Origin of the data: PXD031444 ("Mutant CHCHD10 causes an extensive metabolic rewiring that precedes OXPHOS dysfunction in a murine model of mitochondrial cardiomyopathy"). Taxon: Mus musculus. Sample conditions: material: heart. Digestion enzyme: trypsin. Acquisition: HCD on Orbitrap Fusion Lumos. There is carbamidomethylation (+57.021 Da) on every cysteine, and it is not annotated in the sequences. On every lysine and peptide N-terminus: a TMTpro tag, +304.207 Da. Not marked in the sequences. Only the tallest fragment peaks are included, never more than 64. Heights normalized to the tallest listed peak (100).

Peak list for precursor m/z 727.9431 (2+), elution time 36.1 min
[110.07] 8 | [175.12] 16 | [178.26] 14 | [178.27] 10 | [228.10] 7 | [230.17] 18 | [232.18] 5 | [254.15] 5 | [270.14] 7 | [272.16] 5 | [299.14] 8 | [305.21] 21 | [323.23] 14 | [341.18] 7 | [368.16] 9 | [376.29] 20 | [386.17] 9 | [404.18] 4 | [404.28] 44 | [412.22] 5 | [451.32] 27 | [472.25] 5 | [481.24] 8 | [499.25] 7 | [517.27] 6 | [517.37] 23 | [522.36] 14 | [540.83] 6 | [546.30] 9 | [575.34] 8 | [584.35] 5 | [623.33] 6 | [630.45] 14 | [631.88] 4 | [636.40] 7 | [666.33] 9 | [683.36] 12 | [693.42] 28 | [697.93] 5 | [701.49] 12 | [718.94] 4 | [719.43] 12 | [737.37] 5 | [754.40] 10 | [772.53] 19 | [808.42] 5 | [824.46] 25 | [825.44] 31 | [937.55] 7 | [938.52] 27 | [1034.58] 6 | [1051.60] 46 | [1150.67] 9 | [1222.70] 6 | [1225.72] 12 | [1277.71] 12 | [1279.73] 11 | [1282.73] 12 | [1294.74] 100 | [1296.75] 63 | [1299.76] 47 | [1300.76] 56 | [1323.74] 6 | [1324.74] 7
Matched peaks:
175.12  y(1) +R
546.30  y(5)
683.36  y(6) +H
754.40  y(7) +A
938.52  y(9) +IA
1051.60  y(10) +L
404.28  b(1) +V
517.37  b(2) +L
630.45  b(3) +I
701.49  b(4) +A
772.53  b(5) +A
540.83  b(8)^2+ +HGN
584.35  b(9)^2+ +S
472.25  y(4)-NH3
666.33  y(6)-NH3
737.37  y(7)-NH3
1034.58  y(10)-NH3
575.34  b(9)-H2O^2+
631.88  b(10)-H2O^2+
376.29  a(1)
718.94  precursor-H2O^2+
719.43  precursor-NH3^2+
110.07  imm. H
305.21  intact tag
Sequence: VLIAAHGNSLR (confidence 0.99)
PTMs: only the fixed ones | Formula: C58[13C]7H112N18[15N]2O17 | Precursor error: +1.8 ppm | Bond coverage: 9 of 10 | Observed mass: 1453.872 Da